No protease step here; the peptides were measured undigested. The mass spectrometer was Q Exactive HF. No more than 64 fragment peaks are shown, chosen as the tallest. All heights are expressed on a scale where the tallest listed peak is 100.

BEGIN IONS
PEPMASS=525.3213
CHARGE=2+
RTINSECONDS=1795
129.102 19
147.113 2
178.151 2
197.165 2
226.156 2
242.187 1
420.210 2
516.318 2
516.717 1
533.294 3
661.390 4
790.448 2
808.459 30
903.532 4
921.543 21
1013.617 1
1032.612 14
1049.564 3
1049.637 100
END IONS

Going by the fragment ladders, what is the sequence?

At charge 2+, a precursor m/z of 525.3213 gives a neutral mass of 1048.628 Da.

y series read C-terminus first; origin at water plus a proton (19.018):
y1 147.113: +128.095 = K
y ion 420.210: +273.097 = tentatively S + W, order unknown
y ion 533.294: +113.084 = L/I
y ion 661.390: +128.096 = K
y ion 808.459: +147.069 = F
y ion 921.543: +113.084 = L/I
MH+ minus the last y ion: 128.09 = K

Beginning at a proton (1.007), read the b ions from the N-terminus:
b2 242.187: +241.180 = tentatively K + L/I, order unknown
b ion 903.532: +661.345 = a gap that this step does not resolve
Delta (MH+ - H2O - last b): 128.09 = K

Reading, N- to C-terminus: KLFKL[273.097]K (unresolved stretches are given as masses). L is written for L/I.

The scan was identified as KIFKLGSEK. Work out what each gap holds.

273.097 Da is GSE, whose residues add up to 273.096.
The peptide's calculated mass is 1048.628 Da.

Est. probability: 99%
Ion assignments: 147.113 y1, 420.210 y4, 533.294 y5, 661.390 y6, 808.459 y7, 921.543 y8, 242.187 b2, 903.532 b8, 129.102 y1-18, 790.448 y7-18, 516.318 parent-18^2, 1049.637 parent